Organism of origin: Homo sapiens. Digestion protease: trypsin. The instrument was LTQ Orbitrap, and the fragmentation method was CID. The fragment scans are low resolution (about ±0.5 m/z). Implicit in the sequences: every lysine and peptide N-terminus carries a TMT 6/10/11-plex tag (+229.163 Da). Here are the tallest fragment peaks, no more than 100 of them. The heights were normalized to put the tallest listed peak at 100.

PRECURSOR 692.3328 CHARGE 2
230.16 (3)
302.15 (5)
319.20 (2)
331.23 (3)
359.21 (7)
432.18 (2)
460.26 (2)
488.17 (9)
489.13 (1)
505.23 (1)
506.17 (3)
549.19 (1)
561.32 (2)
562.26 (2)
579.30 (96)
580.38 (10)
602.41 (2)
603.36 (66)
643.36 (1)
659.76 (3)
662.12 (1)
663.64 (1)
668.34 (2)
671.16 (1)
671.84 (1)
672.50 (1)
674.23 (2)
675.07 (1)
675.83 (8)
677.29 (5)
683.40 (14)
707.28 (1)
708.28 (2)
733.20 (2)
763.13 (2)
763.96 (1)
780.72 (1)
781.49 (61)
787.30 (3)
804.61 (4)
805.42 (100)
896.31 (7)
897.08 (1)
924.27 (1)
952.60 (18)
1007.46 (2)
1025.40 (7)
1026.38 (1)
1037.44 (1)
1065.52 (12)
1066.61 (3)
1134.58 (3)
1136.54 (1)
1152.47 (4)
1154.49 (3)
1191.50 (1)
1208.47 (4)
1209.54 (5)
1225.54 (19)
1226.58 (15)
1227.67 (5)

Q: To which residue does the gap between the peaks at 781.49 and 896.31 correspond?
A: The gap is 114.82, which matches aspartate (D), residue mass 115.03.

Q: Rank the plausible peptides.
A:
  EEDSDFISGR (firm, 99%)

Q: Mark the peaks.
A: 302.15 [y3-NH3], 331.23 [a1], 359.21 [b1], 460.26 [a2], 488.17 [b2], 489.13 [b2 isotope], 562.26 [y5-NH3], 579.30 [y5], 580.38 [y5 isotope], 603.36 [b3], 677.29 [y6-NH3], 683.40 [prec-H2O++], 781.49 [y7], 787.30 [b5-H2O], 805.42 [b5], 896.31 [y8], 952.60 [b6], 1025.40 [y9], 1026.38 [y9 isotope], 1065.52 [b7], 1066.61 [b7 isotope], 1134.58 [b8-H2O], 1152.47 [b8], 1209.54 [b9]

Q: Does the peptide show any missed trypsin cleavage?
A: None.

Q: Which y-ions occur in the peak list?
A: y5, y7, y8 and y9.

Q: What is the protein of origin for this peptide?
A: Msx2-interacting protein (SPEN, Q96T58), residues 1550 to 1559.

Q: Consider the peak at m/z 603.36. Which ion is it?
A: Ion: b3. m/z: 603.36. Corresponds to the first 3 residues (EED), charge 1+.